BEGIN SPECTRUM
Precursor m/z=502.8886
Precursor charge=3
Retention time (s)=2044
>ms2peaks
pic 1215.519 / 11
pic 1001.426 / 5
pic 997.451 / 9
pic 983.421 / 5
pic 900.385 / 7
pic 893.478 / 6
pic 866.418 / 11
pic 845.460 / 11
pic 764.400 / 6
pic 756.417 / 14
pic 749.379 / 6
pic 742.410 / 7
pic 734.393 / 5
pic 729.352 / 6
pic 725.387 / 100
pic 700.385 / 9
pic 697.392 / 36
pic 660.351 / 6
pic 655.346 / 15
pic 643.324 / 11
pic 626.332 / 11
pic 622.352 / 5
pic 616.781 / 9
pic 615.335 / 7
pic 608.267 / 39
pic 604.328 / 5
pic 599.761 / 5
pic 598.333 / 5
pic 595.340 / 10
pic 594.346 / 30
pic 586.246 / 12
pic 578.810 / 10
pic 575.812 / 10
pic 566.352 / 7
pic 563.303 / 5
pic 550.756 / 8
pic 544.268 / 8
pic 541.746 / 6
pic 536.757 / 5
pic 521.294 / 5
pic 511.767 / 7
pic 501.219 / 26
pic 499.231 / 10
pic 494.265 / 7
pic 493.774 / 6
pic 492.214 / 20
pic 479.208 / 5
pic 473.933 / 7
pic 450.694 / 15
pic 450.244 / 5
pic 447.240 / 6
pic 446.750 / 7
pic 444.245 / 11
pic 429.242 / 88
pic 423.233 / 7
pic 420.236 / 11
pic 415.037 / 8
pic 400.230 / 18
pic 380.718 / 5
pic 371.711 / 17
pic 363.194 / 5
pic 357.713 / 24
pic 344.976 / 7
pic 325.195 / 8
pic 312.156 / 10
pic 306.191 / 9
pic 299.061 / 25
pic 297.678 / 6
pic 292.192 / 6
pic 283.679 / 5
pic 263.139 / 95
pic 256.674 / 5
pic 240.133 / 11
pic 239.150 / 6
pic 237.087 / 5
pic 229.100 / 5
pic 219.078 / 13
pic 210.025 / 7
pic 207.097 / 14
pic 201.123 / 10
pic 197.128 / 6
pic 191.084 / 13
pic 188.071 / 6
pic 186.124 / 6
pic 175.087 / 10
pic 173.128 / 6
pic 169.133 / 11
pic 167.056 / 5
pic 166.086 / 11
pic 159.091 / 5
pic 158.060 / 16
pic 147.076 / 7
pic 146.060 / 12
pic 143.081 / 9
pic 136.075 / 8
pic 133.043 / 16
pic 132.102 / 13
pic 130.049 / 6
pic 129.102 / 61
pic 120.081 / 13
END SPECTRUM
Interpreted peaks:
| m/z | ion |
|---|---|
| 132.10 | y1 |
| 219.08 | b2 |
| 900.39 | b7 |
| 450.69 | b7²⁺ |
| 1001.43 | b8 |
| 501.22 | b8²⁺ |
| 550.76 | b9²⁺ |
| 1215.52 | b10 |
| 608.27 | b10²⁺ |
| 983.42 | b8-H2O |
| 492.21 | b8-H2O²⁺ |
| 541.75 | b9-H2O²⁺ |
| 599.76 | b10-NH3²⁺ |
| 191.08 | a2 |
| 133.04 | imm C(cam) |
Peptide call: SMMHRQETVDC[+57.0215]L 90%
Elemental formula: C59H99N19O21S3
Calculated mass: 1505.6425 Da
Precursor error: +1.0 ppm
From protein: Calcium/calmodulin-dependent protein kinase type II subunit delta (CAMK2D, Q13557)
Position in protein: 280-291
Cleavage: one end was not made by the enzyme

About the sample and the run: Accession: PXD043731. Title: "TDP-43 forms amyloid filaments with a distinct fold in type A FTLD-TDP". The biological source of the sample is Homo sapiens. Enzyme used for proteolysis: chymotrypsin. The measurements used Orbitrap Eclipse as the mass spectrometer and HCD for fragmentation.